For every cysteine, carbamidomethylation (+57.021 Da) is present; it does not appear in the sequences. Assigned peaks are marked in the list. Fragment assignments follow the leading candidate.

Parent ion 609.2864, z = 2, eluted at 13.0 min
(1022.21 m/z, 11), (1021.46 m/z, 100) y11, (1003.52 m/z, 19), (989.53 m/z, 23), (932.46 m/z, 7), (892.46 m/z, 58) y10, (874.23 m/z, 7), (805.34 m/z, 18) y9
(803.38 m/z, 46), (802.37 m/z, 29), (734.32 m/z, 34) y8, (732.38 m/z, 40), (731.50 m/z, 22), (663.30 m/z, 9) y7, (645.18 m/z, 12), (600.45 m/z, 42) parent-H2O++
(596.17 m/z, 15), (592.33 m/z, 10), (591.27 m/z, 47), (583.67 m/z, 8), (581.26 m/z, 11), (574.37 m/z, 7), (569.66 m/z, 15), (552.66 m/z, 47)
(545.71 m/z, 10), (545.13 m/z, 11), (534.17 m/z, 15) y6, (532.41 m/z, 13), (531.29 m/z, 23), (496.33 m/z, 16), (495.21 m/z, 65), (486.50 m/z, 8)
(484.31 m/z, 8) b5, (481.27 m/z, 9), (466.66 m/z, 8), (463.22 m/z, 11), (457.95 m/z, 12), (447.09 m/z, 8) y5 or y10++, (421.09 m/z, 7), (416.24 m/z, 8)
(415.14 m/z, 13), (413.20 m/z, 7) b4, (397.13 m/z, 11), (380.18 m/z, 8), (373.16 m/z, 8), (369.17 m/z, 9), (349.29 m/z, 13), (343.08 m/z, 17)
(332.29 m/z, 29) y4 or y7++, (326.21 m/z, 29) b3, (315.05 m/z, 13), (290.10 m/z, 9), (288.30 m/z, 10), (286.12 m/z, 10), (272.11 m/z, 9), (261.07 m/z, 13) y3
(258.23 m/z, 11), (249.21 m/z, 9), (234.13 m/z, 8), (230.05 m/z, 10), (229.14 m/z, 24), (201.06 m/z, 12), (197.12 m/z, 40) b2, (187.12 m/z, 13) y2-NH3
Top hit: PVESAAESDAGGK
Confidence: secure
Also possible: n/a
Molecular formula: C49H80N14O22
Theoretical neutral mass: 1216.5572 Da
Intensity explained: 35%
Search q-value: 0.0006
Species: Mus musculus
Observed mass: 1216.558 Da
Order taken from the database: P1-V2, S8-A10, G11-K13

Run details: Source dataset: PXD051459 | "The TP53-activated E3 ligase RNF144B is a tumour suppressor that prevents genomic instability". The sample under study is from Mus musculus. Recorded for this sample: material: oncogene-expressing (E1A, HRas G12V) mouse embryonic fibroblasts; genotype: Rnf144b knockdown (shRNA); medium: DMEM with 10% FBS. Enzyme: trypsin. Measured on Orbitrap Eclipse (HCD). Fragment masses are of low resolution, good to about 0.5 m/z.